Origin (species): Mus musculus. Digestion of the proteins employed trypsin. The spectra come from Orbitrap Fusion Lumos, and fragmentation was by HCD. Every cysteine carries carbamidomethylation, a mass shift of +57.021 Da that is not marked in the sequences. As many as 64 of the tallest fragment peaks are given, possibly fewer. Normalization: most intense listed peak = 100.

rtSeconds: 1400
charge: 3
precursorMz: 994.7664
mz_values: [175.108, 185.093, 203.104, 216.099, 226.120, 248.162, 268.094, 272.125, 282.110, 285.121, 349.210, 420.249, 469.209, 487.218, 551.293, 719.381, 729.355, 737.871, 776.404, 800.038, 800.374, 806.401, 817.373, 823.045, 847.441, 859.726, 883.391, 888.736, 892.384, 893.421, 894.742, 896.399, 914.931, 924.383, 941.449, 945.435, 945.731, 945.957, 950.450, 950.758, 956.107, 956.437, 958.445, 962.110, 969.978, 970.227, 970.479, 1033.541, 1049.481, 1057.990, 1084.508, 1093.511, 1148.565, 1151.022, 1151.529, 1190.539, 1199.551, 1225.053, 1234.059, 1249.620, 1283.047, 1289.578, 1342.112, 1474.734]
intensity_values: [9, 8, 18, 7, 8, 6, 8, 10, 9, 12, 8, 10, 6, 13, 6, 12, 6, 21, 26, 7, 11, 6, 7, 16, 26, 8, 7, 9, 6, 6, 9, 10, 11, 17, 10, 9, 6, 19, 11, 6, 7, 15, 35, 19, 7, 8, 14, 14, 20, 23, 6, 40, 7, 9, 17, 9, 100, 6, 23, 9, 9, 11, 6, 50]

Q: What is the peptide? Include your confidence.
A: TTSQS(+79.97)PDAQASCGHPQTDSVAGPAMATTK
Probability correct: 95%

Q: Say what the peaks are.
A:
248.162 → y2+
349.210 → y3+
175.108 → y3++
420.249 → y4+
551.293 → y5+
719.381 → y7+
776.404 → y8+
847.441 → y9+
1033.541 → y11+
1148.565 → y12+
1249.620 → y13+
1474.734 → y15+
737.871 → y15++
806.401 → y16++
914.931 → y18++
958.445 → y19++
1057.990 → y21++
1093.511 → y22++
1151.022 → y23++
1199.551 → y24++
1283.047 → y25++
203.104 → b2+
729.355 → y15-NH3++
1049.481 → y21-NH3++
1084.508 → y22-H2O++
1190.539 → y24-H2O++
1234.059 → y25-H3PO4++
185.093 → b2-H2O+
272.125 → b3-H2O+
487.218 → b5-H3PO4+
962.110 → parent-H3PO4+++
216.099 → int(SQ)
226.120 → int(PQ)
1151.529 → y23++ isotope

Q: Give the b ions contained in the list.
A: b2.

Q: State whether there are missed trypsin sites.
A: None present.

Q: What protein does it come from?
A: Diacylglycerol kinase eta (Dgkh, D3YXJ0), residues 673 to 701.